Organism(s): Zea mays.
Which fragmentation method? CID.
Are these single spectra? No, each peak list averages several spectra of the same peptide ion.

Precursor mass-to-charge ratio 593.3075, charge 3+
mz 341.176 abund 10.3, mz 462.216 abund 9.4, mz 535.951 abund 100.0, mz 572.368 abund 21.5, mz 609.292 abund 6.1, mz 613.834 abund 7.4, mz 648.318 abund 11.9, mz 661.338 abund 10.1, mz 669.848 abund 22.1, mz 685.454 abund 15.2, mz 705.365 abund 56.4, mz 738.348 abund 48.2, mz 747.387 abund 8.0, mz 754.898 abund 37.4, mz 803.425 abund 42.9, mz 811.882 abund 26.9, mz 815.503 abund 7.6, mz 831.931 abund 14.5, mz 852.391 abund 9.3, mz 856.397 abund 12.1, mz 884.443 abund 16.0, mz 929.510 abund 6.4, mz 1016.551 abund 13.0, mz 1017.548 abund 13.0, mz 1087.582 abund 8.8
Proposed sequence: N[+0.9840]GPVANHASDELAQILK
Confidence in the match: 99%
Not ruled out: nothing close
Modified residues: deamidation on N1 | Monoisotopic mass: 1776.9006 Da | Residues whose order the peaks leave open: N6-H7, D10-E11, A13-K17
What each peak is: y15+++ = 535.951, y5+ = 572.368, y12-NH3++ = 661.338, y12++ = 669.848, y6+ = 685.454, y13++ = 705.365, y14++ = 754.898, y15++ = 803.425, y16++ = 831.931, y8+ = 929.510, y9+ = 1016.551, y9+ 13C = 1017.548, y10+ = 1087.582